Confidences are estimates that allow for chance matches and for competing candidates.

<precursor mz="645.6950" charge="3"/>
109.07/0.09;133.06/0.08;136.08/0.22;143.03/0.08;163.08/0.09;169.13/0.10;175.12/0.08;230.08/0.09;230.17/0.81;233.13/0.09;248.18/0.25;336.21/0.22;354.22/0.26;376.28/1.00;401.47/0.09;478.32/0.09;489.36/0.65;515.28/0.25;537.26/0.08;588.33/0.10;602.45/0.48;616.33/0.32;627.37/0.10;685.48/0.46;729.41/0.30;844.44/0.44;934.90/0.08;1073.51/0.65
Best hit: (tmt)-NGNTLDNDIM(ox)LIK(tmt) (confidence 99%)
Formula: C77[13C]8H145N19[15N]2O27S
Mass error: +4.3 ppm
Matched intensity: 73%
Cleavages seen: 8 of 12
Species: Sus scrofa
Measured neutral mass: 1934.063 Da
Peptide ends: one end was not made by the enzyme
Residues whose order the peaks leave open: N1-N3, N7-D8, I9-M10
Fragment assignments: 230.08 int DN, 230.17 intact tag, 376.28 y1, 489.36 y2, 515.28 b3, 588.33 a4, 602.45 y3, 616.33 b4, 685.48 y4-CH4SO, 729.41 b5, 844.44 b6, 1073.51 b8

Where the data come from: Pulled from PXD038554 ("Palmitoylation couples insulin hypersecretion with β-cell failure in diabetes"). Biological source: Mus musculus. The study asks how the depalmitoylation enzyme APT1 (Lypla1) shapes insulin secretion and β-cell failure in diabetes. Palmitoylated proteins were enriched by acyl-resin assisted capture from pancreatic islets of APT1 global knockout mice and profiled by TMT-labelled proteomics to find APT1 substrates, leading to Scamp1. Conditions of this sample: material: pancreatic islets; extract: acyl-RAC palmitoylated protein enrichment. Cleavage enzyme: trypsin. MS used: Q Exactive HF.